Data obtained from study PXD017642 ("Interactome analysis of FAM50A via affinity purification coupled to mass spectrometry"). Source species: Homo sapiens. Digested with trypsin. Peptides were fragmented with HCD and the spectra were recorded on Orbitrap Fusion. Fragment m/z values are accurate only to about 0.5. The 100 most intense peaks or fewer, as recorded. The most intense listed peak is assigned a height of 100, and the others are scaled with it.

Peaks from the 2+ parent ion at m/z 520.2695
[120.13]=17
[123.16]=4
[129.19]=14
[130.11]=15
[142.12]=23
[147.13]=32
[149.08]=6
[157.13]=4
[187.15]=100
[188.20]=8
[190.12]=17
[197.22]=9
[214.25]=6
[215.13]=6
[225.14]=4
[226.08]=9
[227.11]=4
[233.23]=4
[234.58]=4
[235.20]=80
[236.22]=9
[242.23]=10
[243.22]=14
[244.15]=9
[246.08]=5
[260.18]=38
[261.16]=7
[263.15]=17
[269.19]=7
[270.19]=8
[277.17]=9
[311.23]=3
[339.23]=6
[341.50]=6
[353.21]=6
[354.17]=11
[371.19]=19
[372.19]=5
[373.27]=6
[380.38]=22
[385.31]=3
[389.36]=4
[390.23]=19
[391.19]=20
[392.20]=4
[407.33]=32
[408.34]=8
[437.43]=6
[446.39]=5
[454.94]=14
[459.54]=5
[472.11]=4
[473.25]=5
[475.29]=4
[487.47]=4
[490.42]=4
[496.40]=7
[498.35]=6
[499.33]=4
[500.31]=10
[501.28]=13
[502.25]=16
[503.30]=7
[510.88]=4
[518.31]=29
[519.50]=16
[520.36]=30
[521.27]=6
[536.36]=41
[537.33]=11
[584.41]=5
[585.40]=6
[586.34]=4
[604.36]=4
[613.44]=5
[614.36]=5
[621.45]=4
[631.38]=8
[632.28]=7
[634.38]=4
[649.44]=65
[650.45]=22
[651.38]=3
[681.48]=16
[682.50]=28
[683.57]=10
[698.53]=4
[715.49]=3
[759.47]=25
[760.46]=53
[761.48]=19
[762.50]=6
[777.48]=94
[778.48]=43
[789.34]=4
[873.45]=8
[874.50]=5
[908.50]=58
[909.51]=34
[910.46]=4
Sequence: MMQIEFIK - 0.99
Calculated monoisotopic mass: 1038.5242 Da | Source protein: E3 ubiquitin ligase TRAF3IP2 (TRAF3IP2, O43734) | Neutral mass: 1038.524 Da | Residues the ladder does not order: none
Annotated peaks:
mz,ion
147.13,y1
260.18,y2
407.33,y3
536.36,y4
649.44,y5
777.48,y6
908.50,y7
454.94,y7^2+
263.15,b2
391.19,b3
129.19,y1-H2O
130.11,y1-NH3
242.23,y2-H2O
243.22,y2-NH3
631.38,y5-H2O
759.47,y6-H2O
760.46,y6-NH3
373.27,b3-H2O
235.20,a2
120.13,imm(F)
392.20,b3 iso1
408.34,y3 iso1
537.33,y4 iso1
650.45,y5 iso1
761.48,y6-NH3 iso1
778.48,y6 iso1
909.51,y7 iso1